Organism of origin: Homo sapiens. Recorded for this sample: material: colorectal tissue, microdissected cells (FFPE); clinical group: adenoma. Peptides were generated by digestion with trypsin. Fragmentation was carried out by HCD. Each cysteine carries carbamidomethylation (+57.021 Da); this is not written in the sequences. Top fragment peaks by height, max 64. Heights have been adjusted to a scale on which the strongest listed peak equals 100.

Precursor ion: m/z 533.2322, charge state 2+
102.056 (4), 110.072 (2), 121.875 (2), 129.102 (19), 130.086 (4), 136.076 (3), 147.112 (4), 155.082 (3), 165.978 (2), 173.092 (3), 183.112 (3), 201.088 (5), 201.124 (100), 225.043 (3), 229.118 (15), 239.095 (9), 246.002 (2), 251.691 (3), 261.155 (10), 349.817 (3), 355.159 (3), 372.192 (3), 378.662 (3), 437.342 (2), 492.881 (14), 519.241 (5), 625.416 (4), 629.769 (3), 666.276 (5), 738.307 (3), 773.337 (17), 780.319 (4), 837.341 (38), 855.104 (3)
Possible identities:
1) DLGNM(+15.99)EENK | near certain, 99%
Modifications: oxidation on M5
Elemental formula: C41H68N12O19S
Theoretical neutral mass: 1064.4444 Da
Precursor mass error: +5.1 ppm
Explained intensity: 75%
Backbone bonds with an ion: 6 of 8
Protein: CD166 antigen (ALCAM, Q13740)
Fragment ions:
102.056 4 imm E
110.072 2 unknown
121.875 2 unknown
129.102 19 y1-H2O
130.086 4 y1-NH3
136.076 3 unknown
147.112 4 y1
155.082 3 unknown
165.978 2 unknown
173.092 3 unknown
183.112 3 unknown
201.088 5 unknown
201.124 100 a2
225.043 3 unknown
229.118 15 b2
239.095 9 unknown
246.002 2 unknown
251.691 3 unknown
261.155 10 y2
349.817 3 unknown
355.159 3 unknown
372.192 3 y3-H2O
378.662 3 unknown
437.342 2 unknown
492.881 14 unknown
519.241 5 y4
625.416 4 unknown
629.769 3 unknown
666.276 5 y5
738.307 3 unknown
773.337 17 y7-CH4SO
780.319 4 y6
837.341 38 y7
855.104 3 unknown